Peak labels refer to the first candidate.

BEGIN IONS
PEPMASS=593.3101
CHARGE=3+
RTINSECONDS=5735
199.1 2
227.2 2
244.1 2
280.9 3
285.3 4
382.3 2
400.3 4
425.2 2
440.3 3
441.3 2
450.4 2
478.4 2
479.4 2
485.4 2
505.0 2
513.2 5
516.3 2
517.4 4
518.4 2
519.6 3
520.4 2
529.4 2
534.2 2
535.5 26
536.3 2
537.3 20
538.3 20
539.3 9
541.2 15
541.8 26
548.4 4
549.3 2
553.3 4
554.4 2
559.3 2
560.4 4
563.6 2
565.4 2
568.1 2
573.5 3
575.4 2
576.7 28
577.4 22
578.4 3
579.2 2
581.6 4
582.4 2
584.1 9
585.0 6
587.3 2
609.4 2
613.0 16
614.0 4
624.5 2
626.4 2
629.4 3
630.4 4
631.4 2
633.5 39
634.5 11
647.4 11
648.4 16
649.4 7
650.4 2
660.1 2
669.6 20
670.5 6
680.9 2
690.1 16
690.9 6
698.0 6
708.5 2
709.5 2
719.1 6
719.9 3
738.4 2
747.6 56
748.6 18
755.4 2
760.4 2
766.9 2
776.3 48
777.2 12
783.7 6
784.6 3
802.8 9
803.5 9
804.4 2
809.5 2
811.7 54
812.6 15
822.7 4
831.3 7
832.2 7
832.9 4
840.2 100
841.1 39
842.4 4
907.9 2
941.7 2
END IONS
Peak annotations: b3+ at 285.3, b4+ at 400.3, b5+ at 513.2, y9++ at 548.4, y4+ at 560.4, y10++ at 576.7, b6+ at 626.4, y11++ at 633.5, y12++ at 690.1, y13++ at 747.6, y6+ at 776.3, y6+ isotope at 777.2, y14++ at 811.7, y15++ at 840.2
Proposed peptides: {"VGQDLIGSTMTDKWVK": 0.99}
Mods: none
Elemental formula: C78H128N20O25S
Precursor error: +0.3 ppm
Matched intensity: 43%
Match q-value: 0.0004
Precursor neutral mass: 1776.908 Da

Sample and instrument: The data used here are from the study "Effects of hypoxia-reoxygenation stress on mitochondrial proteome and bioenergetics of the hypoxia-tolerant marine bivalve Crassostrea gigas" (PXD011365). Sampled organism(s): Magallana gigas. The protease here was trypsin. The technique used to fragment the peptides was CID. MS2 resolution: low (0.5 m/z tolerance).